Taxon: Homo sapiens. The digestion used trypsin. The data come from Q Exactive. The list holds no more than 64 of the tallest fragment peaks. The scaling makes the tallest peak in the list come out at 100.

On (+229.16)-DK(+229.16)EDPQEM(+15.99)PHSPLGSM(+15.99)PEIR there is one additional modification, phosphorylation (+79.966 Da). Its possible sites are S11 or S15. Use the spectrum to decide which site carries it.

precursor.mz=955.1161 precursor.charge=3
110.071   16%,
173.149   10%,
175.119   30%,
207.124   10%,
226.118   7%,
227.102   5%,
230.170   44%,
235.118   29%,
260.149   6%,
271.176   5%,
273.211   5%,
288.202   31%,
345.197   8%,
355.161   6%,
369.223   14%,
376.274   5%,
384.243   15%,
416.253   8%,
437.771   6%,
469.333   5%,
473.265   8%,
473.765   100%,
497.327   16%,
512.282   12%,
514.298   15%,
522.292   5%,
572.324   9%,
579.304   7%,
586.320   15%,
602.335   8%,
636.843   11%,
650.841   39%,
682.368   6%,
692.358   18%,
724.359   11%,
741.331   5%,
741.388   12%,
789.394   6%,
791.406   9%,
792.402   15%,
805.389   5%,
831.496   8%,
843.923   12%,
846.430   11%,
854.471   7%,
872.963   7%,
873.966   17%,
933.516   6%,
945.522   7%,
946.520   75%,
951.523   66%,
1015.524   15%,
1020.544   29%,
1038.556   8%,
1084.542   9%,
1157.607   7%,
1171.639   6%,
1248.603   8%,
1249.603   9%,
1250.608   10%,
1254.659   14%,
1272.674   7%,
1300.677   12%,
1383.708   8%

The modification is on S11: (+229.16)-DK(+229.16)EDPQEM(+15.99)PHS(+79.97)PLGSM(+15.99)PEIR. Evidence: y7 at 805.389 and y9 at 1015.524. Fits S11. Does not fit S15.

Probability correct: 99%
Fragment ions:
immonium H: 110.071
y1: 175.119
int(PH-28): 207.124
int(PQ): 226.118
int(PE): 227.102
cleaved tag: 230.170
int(PH): 235.118
y2-17: 271.176
y2: 288.202
b1: 345.197
int(PQE): 355.161
b3^2+: 416.253
b4^2+: 473.765
y4: 514.298
b5^2+: 522.292
b6^2+: 586.320
int(K(+229.16)ED): 602.335
b7^2+: 650.841
b8^2+: 724.359
y7-64: 741.388
y7: 805.389
b3: 831.496
y8-64: 854.471
b4: 946.520
y9-64: 951.523
y9: 1015.524
y10-98: 1084.542
b6: 1171.639
a7: 1272.674
b7: 1300.677
b8-64: 1383.708